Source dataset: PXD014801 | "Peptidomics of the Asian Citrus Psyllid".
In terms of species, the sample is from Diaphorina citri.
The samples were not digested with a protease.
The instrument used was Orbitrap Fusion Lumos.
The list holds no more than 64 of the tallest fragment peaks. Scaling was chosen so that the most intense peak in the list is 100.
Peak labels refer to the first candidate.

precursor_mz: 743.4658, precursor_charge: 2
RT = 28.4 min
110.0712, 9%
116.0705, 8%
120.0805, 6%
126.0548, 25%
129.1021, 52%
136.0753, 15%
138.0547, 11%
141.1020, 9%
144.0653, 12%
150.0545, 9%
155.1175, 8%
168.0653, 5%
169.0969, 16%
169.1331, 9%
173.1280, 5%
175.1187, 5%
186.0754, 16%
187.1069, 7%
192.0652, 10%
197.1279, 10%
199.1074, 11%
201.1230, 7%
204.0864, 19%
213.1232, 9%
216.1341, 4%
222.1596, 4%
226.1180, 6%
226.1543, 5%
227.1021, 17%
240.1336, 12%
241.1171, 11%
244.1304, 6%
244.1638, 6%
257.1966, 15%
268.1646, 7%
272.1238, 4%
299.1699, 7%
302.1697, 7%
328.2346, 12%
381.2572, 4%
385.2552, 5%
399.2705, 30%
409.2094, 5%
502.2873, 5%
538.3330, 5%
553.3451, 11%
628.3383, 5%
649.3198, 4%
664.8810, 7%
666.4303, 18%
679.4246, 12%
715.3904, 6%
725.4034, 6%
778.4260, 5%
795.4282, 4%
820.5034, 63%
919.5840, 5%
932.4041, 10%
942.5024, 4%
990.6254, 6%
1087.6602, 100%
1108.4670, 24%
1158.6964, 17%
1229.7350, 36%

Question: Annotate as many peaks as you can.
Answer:
y(1) +R	175.1187
y(3) +PI	385.2552
y(5) +PA	553.3451
y(8) +PAV	820.5034
y(11) +PAV	1087.6602
y(12) +A	1158.6964
y(13) +A	1229.7350
y(14)^2 +K	679.4246
b(2) +KK	257.1966
b(3) +A	328.2346
b(4) +A	399.2705
b(7) +PAV	666.4303
b(4)-H2O	381.2572
internal-AP-CO	141.1020
internal-AP	169.0969
internal-VP-CO	169.1331
internal-VP	197.1279
internal-AAP	240.1336
internal-PAV	268.1646

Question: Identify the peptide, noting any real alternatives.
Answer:
#1 KKAAPAVPAVPAPIR (0.99)

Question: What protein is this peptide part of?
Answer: Chemosensory protein 7 (CSP7, A0A7T3UZC3), residues 207 to 221; number of other genes with the same peptide: 1.

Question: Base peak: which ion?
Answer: m/z 1087.6602 is labelled y(11), which refers to the last 11 residues (PAVPAVPAPIR), charge 1+.